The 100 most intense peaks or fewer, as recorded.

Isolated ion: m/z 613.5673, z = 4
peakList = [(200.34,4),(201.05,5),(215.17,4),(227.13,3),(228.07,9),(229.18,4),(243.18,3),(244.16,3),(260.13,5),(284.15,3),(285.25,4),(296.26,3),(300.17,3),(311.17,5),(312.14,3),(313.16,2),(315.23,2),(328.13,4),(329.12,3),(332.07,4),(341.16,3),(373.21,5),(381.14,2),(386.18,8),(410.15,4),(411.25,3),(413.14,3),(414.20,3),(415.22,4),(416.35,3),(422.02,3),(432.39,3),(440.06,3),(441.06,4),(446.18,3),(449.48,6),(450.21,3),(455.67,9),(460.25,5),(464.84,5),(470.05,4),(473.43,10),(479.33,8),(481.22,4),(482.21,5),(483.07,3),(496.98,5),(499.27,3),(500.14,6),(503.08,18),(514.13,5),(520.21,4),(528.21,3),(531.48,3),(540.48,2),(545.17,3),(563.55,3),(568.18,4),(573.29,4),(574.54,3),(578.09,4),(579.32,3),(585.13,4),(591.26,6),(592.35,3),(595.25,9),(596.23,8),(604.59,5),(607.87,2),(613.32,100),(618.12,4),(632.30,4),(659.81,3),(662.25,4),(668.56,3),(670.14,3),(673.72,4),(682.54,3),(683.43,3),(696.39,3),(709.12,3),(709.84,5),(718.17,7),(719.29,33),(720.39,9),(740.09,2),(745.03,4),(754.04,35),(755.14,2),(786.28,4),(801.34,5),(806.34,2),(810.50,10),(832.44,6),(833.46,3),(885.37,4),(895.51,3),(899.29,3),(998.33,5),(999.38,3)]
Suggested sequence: GIMHAC[+57.0215]GHDFHTAALLGAAFLLK
Confidence: confident
Alternatives: none
PTMs: carbamidomethylation on C6
Elemental formula: C111H171N31O28S2
Calculated mass: 2450.2351 Da
Mass error: +2.0 ppm
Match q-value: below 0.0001
Protein: N-acetyl-L-cysteine deacetylase (sndA, O34980)
Position in protein: 123-145
Order taken from the database: G1-C6, G7-H11, T12-A14, L22-K23
Peak labels: 754.04 is b14^2; 719.29 is y7; 503.08 is b14^3; 810.50 is b15^2; 473.43 is y9^2 or b13-H2O^3; 720.39 is y7 M+1; 591.26 is y5; 832.44 is y8; 260.13 is y2; 373.21 is y3; 632.30 is b11^2; 573.29 is y5-H2O; 520.21 is y4; 592.35 is y5 M+1; 895.51 is b17^2; 670.14 is b6; 833.46 is y8 M+1; 243.18 is y2-NH3

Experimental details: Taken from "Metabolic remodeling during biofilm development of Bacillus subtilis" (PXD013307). The sample comes from Bacillus subtilis subsp. subtilis NCIB 3610 = ATCC 6051 = DSM 10. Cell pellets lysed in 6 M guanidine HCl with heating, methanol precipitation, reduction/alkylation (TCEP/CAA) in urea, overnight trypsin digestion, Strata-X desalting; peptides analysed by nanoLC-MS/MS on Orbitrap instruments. Conditions of this sample: strain: NCIB 3610; material: pellicle biofilm cells; time: 32 h. The sample was digested using trypsin. Frag. method: HCD. Fragments were measured at unit resolution, so match them within 0.5 m/z.